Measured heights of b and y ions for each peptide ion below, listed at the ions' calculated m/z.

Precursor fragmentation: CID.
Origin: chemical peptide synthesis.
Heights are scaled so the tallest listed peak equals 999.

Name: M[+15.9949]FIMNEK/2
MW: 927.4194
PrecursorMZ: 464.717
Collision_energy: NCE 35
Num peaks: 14
147.113 25 y1
261.123 12 y4 2+
276.155 45 y2
295.111 453 b2
317.665 30 y5 2+
390.198 201 y3
391.199 47 y6 2+
408.195 527 b3
521.239 915 y4
539.236 56 b4
634.323 999 y5
653.279 35 b5
781.391 134 y6
782.321 68 b6

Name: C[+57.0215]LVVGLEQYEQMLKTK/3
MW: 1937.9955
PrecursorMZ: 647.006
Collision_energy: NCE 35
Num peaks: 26
245.173 30 y4 2+
248.160 108 y2
274.122 336 b2
373.190 547 b3
376.255 87 y3
439.244 24 y7 2+
472.259 186 b4
489.340 72 y4
520.776 79 y8 2+
529.280 77 b5
620.380 999 y5
649.326 4 y10 2+
705.869 59 y11 2+
748.439 64 y6
771.407 63 b7
846.428 277 b14 2+
896.952 113 b15 2+
899.466 89 b8
1040.544 60 y8
1062.529 11 b9
1168.603 16 y9
1191.571 10 b10
1319.630 2 b11
1467.751 1 y12
1563.755 3 b13
1566.820 5 y13

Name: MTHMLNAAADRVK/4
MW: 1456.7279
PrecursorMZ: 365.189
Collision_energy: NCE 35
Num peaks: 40
147.113 11 y1
173.108 3 y4 3+
185.581 9 b3 2+
201.645 28 y3 2+
220.466 13 y6 3+
233.095 4 b2
244.145 10 y7 3+
246.181 7 y2
251.101 6 b4 2+
259.158 4 y4 2+
282.159 10 y8 3+
294.677 47 y5 2+
319.854 13 y9 3+
330.195 131 y6 2+
363.534 1 y10 3+
370.154 17 b3
400.183 10 b7 2+
402.282 12 y3
404.859 7 b11 3+
409.221 54 y11 3+
422.735 226 y8 2+
435.702 6 b8 2+
437.881 78 b12 3+
442.903 999 y12 3+
471.220 4 b9 2+
479.277 32 y9 2+
501.195 15 b4
517.309 29 y4
528.734 5 b10 2+
544.798 74 y10 2+
588.346 44 y5
606.784 2 b11 2+
613.327 2 y11 2+
614.279 7 b5
656.318 1 b12 2+
659.383 11 y6
728.322 3 b6
730.421 2 y7
799.359 2 b7
844.464 1 y8

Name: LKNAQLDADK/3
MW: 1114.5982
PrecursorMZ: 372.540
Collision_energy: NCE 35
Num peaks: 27
121.597 1 b2 2+
147.113 123 y1
167.092 7 y3 2+
214.137 21 b4 2+
242.186 59 b2
262.140 39 y2
278.166 172 b5 2+
281.148 129 y5 2+
333.177 196 y3
334.708 191 b6 2+
345.177 149 y6 2+
356.229 429 b3
392.222 87 b7 2+
427.266 52 b4
427.740 52 b8 2+
437.717 130 y8 2+
448.204 583 y4
485.254 114 b9 2+
501.764 999 y9 2+
555.325 105 b5
561.288 414 y5
668.409 15 b6
689.346 15 y6
760.384 2 y7
783.436 5 b7
854.473 3 b8
874.427 6 y8

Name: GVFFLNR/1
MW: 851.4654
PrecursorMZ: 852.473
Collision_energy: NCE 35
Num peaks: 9
289.162 117 y2
304.166 848 b3
402.246 454 y3
451.234 953 b4
549.314 758 y4
564.318 704 b5
678.361 596 b6
696.383 999 y5
795.451 245 y6

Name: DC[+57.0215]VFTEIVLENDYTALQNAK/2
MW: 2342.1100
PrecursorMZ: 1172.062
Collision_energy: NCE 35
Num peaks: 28
332.193 42 y3
460.251 81 y4
522.202 54 b4
573.336 345 y5
633.802 49 y11 2+
644.373 363 y6
745.420 276 y7
752.292 109 b6
865.376 432 b7
908.484 120 y8
911.465 13 y16 2+
964.444 623 b8
984.999 25 y17 2+
1023.511 326 y9
1077.529 465 b9
1137.553 761 y10
1206.571 308 b10
1266.596 999 y11
1379.680 943 y12
1435.641 58 b12
1478.749 473 y13
1598.704 168 b13
1699.752 310 b14
1720.875 135 y15
1770.789 163 b15
1821.923 92 y16
1883.873 300 b16
1968.991 30 y17

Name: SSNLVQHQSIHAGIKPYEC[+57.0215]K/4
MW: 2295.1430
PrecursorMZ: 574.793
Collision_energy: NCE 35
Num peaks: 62
175.071 29 b2
275.471 2 y6 3+
289.114 63 b3
300.128 5 y4 2+
307.143 97 y2
313.165 4 y7 3+
332.172 2 y8 3+
348.655 121 y5 2+
355.851 8 y9 3+
402.198 161 b4
411.211 2 b11 3+
434.890 3 b12 3+
436.186 10 y3
439.232 22 y11 3+
453.897 3 b13 3+
468.243 39 y12 3+
469.244 8 y7 2+
491.241 14 b9 2+
497.755 41 y8 2+
501.267 41 b5
510.929 38 y13 3+
533.273 70 y9 2+
534.290 77 b15 3+
547.783 22 b10 2+
566.641 551 b16 3+
599.249 107 y4
599.302 107 y15 3+
601.803 152 y10 2+
616.313 34 b11 2+
620.995 26 b17 3+
629.325 9 b6
651.831 43 b12 2+
658.345 78 y11 2+
664.010 77 b18 3+
680.342 21 b13 2+
696.302 130 y5
701.861 118 y12 2+
708.034 999 y18 3+
717.353 38 b19 3+
737.044 393 y19 3+
765.890 23 y13 2+
766.384 60 b7
800.931 79 b15 2+
824.397 15 y6
834.420 106 y14 2+
849.458 2 b16 2+
894.443 6 b8
898.449 25 y15 2+
930.989 4 b17 2+
937.481 6 y7
947.983 41 y16 2+
981.475 9 b9
994.503 13 y8
995.511 12 b18 2+
1004.525 2 y17 2+
1061.547 1 y18 2+
1065.540 7 y9
1075.526 2 b19 2+
1094.559 11 b10
1202.599 1 y10
1231.618 1 b11
1472.760 1 b14

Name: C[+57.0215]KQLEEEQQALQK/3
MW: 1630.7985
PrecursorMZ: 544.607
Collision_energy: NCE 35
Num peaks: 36
209.099 3 b3 2+
230.150 4 y4 2+
265.641 6 b4 2+
275.171 133 y2
289.133 33 b2
294.179 17 y5 2+
330.163 113 b5 2+
358.208 89 y6 2+
388.255 219 y3
394.684 215 b6 2+
417.191 59 b3
422.730 55 y7 2+
459.205 819 b7 2+
459.293 819 y4
487.251 68 y8 2+
523.235 304 b8 2+
530.276 92 b4
587.264 700 b9 2+
587.351 700 y5
608.314 15 y10 2+
622.782 340 b10 2+
659.318 207 b5
672.344 78 y11 2+
679.324 414 b11 2+
715.410 308 y6
736.391 11 y12 2+
743.354 999 b12 2+
788.361 137 b6
844.452 93 y7
917.403 74 b7
973.495 55 y8
1045.462 25 b8
1102.537 5 y9
1173.521 4 b9
1244.558 3 b10
1357.642 3 b11

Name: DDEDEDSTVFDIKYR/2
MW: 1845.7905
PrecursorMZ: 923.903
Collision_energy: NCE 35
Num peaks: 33
338.182 96 y2
360.104 94 b3
466.277 286 y3
470.766 41 y7 2+
475.131 79 b4
521.290 10 y8 2+
564.806 82 y9 2+
579.361 928 y4
604.173 92 b5
622.320 54 y10 2+
686.841 299 y11 2+
694.388 400 y5
719.200 164 b6
744.354 226 y12 2+
755.315 3 b13 2+
806.232 60 b7
808.876 645 y13 2+
841.457 999 y6
866.389 578 y14 2+
907.280 77 b8
940.525 379 y7
1006.348 132 b9
1041.573 320 y8
1128.605 699 y9
1153.417 53 b10
1243.632 365 y10
1268.444 92 b11
1372.674 93 y11
1381.528 50 b12
1487.701 55 y12
1509.623 6 b13
1616.744 4 y13
1672.686 42 b14

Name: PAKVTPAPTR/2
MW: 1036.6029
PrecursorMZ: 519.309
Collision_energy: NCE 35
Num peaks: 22
169.097 40 b2
175.119 14 y1
249.158 2 b5 2+
271.158 1 y5 2+
276.167 11 y2
297.192 274 b3
333.203 2 b7 2+
371.216 2 y7 2+
373.219 34 y3
396.261 517 b4
435.264 523 y8 2+
444.257 24 y4
470.782 121 y9 2+
497.308 422 b5
541.309 601 y5
594.361 19 b6
642.357 999 y6
665.398 50 b7
741.425 637 y7
863.499 20 b9
869.520 63 y8
940.557 20 y9

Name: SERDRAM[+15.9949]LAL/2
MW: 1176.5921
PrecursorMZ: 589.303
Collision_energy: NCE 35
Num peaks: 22
203.139 107 y2
217.082 32 b2
316.223 20 y3
322.659 58 b5 2+
358.178 90 b6 2+
373.183 513 b3
403.215 97 y7 2+
431.695 106 b7 2+
463.258 28 y4
481.266 625 y8 2+
488.210 999 b4
488.237 999 b8 2+
523.756 972 b9 2+
534.296 86 y5
644.311 107 b5
690.397 307 y6
715.348 47 b6
805.424 56 y7
862.384 41 b7
961.525 3 y8
975.468 106 b8
1046.505 51 b9

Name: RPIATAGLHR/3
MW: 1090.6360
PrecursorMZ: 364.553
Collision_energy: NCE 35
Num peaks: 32
127.584 5 b2 2+
156.593 133 y2 2+
175.119 118 y1
184.126 4 b3 2+
213.135 97 y3 2+
219.645 8 b4 2+
241.645 417 y4 2+
254.161 76 b2
270.169 100 b5 2+
277.164 343 y5 2+
305.687 116 b6 2+
312.178 532 y2
327.688 265 y6 2+
334.198 135 b7 2+
367.245 48 b3
390.740 31 b8 2+
419.748 20 y8 2+
425.262 228 y3
438.282 402 b4
459.269 182 b9 2+
468.275 84 y9 2+
482.283 999 y4
539.330 347 b5
553.320 329 y5
610.367 149 b6
654.368 60 y6
667.389 206 b7
725.405 14 y7
780.473 51 b8
838.489 1 y8
917.532 1 b9
935.542 1 y9

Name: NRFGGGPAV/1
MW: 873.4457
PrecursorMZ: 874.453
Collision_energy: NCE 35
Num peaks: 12
271.151 338 b2
286.176 272 y3
343.198 103 y4
400.219 201 y5
418.220 187 b3
475.241 142 b4
532.263 477 b5
589.284 900 b6
604.309 949 y7
686.337 258 b7
757.374 999 b8
760.410 307 y8

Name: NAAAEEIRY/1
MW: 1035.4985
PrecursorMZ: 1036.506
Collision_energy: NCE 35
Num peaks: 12
328.162 10 b4
338.182 51 y2
451.266 788 y3
457.204 72 b5
580.309 532 y4
586.247 242 b6
699.331 133 b7
709.352 105 y5
780.389 168 y6
851.426 281 y7
855.432 999 b8
922.463 165 y8